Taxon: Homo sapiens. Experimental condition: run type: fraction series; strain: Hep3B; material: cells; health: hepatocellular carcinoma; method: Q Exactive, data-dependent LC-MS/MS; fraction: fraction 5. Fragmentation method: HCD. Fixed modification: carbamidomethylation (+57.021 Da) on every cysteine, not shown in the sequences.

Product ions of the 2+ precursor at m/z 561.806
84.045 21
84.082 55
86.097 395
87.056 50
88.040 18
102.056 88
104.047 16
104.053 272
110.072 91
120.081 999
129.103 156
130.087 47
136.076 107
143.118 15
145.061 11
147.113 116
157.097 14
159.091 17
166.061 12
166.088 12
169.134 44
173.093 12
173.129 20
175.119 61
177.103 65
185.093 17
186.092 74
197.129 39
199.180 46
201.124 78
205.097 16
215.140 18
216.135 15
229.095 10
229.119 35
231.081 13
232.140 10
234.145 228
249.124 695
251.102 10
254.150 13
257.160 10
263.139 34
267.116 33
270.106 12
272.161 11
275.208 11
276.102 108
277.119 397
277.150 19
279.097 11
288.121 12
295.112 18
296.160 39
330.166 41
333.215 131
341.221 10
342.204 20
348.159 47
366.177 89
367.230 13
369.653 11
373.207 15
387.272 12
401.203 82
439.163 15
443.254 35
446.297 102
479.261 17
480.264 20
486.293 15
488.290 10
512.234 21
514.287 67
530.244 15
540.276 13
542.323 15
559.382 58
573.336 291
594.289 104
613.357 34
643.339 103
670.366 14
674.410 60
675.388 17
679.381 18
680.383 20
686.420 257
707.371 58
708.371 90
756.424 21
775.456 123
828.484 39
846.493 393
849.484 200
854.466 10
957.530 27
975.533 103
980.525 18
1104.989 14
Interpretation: FEATDILVSK
Match confidence: firm, 99%
Modified residues: none
Calculated monoisotopic mass: 1121.5968 Da
Share of listed intensity explained: 60%
Bonds covered: 9 of 9
From protein: Eukaryotic translation initiation factor 5B (EIF5B, O60841)
Position in protein: 1176-1185
Species: Homo sapiens
Measured neutral mass: 1121.597 Da
Residues whose order the peaks leave open: none
Fragment ions:
mz,ion
84.045,imm E-H2O
84.082,imm K-NH3
86.097,imm L/I
88.040,imm D
102.056,imm E
120.081,imm F
129.103,y1-H2O
130.087,y1-NH3
147.113,y1
173.093,internal AT
201.124,internal DI-CO
216.135,y2-H2O
229.119,internal DI
234.145,y2
249.124,a2
277.119,b2
288.121,internal ATD
330.166,internal TDI
333.215,y3
342.204,internal DIL
348.159,b3
401.203,internal ATDI
446.297,y4
479.261,y9-H2O^2+
559.382,y5
674.410,y6
775.456,y7
828.484,y8-H2O
846.493,y8
957.530,y9-H2O
975.533,y9